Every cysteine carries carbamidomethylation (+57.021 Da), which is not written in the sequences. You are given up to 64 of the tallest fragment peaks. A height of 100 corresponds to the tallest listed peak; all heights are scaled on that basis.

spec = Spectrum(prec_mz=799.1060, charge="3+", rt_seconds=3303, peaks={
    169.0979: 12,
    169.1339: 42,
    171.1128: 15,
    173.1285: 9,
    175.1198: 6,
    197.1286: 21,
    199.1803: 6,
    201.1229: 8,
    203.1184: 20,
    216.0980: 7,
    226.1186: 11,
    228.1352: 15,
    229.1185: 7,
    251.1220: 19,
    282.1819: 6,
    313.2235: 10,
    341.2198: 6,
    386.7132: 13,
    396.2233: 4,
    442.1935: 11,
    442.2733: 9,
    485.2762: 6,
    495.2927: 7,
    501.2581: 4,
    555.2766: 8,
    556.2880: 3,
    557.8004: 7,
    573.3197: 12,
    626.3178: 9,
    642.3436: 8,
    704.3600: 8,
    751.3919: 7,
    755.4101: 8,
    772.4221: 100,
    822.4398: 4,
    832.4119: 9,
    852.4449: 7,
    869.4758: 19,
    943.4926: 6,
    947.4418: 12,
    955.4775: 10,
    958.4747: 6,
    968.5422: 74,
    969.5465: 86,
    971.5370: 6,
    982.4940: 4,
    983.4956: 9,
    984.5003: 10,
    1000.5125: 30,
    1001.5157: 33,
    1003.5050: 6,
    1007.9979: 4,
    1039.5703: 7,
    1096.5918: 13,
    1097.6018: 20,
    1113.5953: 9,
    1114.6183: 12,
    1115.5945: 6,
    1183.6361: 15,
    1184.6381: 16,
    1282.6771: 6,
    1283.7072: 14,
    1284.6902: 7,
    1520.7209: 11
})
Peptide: AVGLETALNMIVSGAPVPSEQLAK
Match confidence: 99%
Molecular formula: C105H179N27O34S | Intensity explained: 71% | Backbone bonds with an ion: 12 of 23 | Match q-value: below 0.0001 | Order taken from the database: A1-V2, E5-A7, L8-N9, P16-V17, P18-K24
Ions assigned:
  772.4221 y7
  386.7132 y7(2+)
  968.5422 y9 +PV
  1039.5703 y10 +A
  1096.5918 y11 +G
  1183.6361 y12 +S
  1282.6771 y13 +V
  171.1128 b2 +AV
  228.1352 b3 +G
  341.2198 b4 +L
  642.3436 b7 +ETA
  869.4758 b9 +LN
  1000.5125 b10 +M
  1113.5953 b11 +I
  201.1229 y2-NH3
  313.2235 y3-H2O
  442.2733 y4-NH3
  755.4101 y15-NH3(2+)
  852.4449 b9-NH3
  982.4940 b10-H2O
  983.4956 b10-NH3
  169.0979 internal-AP
  169.1339 internal-PV-CO
  197.1286 internal-PV
  216.0980 internal-SGA
  226.1186 internal-GAP
  442.1935 internal-PSEQ
  555.2766 internal-PSEQL
  626.3178 internal-PSEQLA
  969.5465 y9 M+1
  984.5003 b10-NH3 M+1
  1001.5157 b10 M+1
  1184.6381 y12 M+1

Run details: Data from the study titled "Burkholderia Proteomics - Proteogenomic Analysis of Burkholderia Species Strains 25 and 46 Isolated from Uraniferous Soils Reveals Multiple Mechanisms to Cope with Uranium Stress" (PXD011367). Origin (species): Burkholderia sp. H5.7(2011). Experimental condition: strain: SRS-46; genome: SAMN08567954; material: cells; treatment: untreated (no uranium); dose: 0 µM uranium; time: 1 day; medium: 4 M medium with 0.04% yeast extract. Proteins were subjected to digestion with trypsin. The spectra were recorded on Q Exactive.